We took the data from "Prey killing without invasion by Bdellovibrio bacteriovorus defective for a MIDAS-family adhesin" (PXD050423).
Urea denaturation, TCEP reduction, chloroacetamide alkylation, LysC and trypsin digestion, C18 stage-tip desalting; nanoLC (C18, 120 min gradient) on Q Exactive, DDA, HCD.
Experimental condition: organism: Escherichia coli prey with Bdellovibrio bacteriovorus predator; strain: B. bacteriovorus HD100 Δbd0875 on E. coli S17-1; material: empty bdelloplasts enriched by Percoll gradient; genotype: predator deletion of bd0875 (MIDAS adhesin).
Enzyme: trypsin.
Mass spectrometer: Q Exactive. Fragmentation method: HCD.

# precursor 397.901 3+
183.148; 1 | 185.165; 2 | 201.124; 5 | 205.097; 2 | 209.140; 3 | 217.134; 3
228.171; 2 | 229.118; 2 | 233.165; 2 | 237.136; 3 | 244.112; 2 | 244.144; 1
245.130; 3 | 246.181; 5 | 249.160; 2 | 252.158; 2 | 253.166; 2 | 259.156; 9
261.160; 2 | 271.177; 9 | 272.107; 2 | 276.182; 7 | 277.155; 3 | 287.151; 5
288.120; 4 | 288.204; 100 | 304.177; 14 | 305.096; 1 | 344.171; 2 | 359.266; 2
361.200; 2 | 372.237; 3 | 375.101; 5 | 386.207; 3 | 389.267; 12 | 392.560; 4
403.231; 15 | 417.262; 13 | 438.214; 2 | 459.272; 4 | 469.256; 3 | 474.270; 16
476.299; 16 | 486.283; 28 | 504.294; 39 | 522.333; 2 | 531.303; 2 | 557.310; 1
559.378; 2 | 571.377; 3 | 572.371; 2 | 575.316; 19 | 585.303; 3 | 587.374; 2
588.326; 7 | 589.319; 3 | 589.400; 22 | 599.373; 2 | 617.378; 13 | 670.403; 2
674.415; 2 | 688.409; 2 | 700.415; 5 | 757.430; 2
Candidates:
  RFLSLTADLR (prob. 99%)
Mods: none
Formula: C53H90N16O15
Monoisotopic mass: 1190.6772 Da
Matched intensity: 72%
Precursor neutral mass: 1190.681 Da
Peak annotations: y2 288.204, y3 403.231, y4 474.270, y5 575.316, b2 304.177, b3 417.262, b4 504.294, b5 617.378, y2-NH3 271.177, y3-NH3 386.207, y5-H2O 557.310, b2-NH3 287.151, b4-H2O 486.283, b5-H2O 599.373, b6-H2O 700.415, a2 276.182, a3 389.267, a4 476.299, int. LS 201.124, int. DL 229.118, int. FL-CO 233.165, int. FL 261.160, int. TAD 288.120